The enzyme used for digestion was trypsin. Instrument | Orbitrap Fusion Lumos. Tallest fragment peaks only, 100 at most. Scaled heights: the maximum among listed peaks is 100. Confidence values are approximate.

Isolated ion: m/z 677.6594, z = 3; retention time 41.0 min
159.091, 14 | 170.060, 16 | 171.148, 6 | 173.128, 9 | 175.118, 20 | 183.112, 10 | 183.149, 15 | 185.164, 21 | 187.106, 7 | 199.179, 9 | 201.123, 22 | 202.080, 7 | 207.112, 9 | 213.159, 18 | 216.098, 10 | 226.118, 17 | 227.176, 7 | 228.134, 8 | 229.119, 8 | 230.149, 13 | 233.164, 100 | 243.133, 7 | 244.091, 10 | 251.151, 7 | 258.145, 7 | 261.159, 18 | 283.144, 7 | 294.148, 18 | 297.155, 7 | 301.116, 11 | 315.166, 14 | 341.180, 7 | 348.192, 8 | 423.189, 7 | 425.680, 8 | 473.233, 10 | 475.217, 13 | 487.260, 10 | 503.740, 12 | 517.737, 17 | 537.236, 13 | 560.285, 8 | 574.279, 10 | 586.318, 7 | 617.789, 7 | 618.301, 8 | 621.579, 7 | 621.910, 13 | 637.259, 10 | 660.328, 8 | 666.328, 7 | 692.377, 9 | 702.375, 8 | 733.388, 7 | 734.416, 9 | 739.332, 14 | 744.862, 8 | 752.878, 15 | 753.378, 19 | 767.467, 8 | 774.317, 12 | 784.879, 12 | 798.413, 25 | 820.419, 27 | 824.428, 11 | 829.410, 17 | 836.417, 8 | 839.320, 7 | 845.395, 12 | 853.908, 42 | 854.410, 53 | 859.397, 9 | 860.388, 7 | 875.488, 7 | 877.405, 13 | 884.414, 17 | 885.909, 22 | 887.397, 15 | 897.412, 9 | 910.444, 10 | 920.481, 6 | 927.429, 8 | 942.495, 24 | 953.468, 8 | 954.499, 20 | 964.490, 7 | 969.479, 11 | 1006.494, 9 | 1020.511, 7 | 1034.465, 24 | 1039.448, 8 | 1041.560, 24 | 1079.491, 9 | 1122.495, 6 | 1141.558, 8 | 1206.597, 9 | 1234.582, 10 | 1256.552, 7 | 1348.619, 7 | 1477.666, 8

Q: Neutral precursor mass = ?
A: Neutral mass: 2029.956 Da; formula: (m/z − 1.00728) × 3.

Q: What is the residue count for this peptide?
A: 16 residues.

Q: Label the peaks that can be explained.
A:
230.15,y2-CH4SO
233.16,a2
261.16,b2
294.15,y2
348.19,b3
423.19,y3
473.23,y4-CH4SO
517.74,b8(2+)
537.24,y4
574.28,b9(2+)
586.32,y5-CH4SO
617.79,b10(2+)
733.39,y6-CH4SO
752.88,y12-CH4SO(2+)
753.38,y12-CH4SO(2+)+i
784.88,y12(2+)
820.42,y7-CH4SO
853.91,y14-CH4SO(2+)
854.41,y14-CH4SO(2+)+i
877.41,y14-NH3(2+)
884.41,y7
885.91,y14(2+)
897.41,b7
1034.47,b8
1234.58,b10

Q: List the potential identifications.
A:
  FISDYRDHISFINEM(+15.99)K, 0.99

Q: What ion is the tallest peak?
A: m/z 233.164 is a2: the first 2 residues (FI), charge 1+, minus CO.

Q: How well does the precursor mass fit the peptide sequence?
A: Computed m/z 677.6595, giving -0.2 ppm error.

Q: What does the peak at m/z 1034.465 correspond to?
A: Assignment for m/z 1034.465: b8, i.e. the first 8 residues (FISDYRDH), charge 1+.

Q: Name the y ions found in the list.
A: y2, y3, y4, y7, y12 and y14.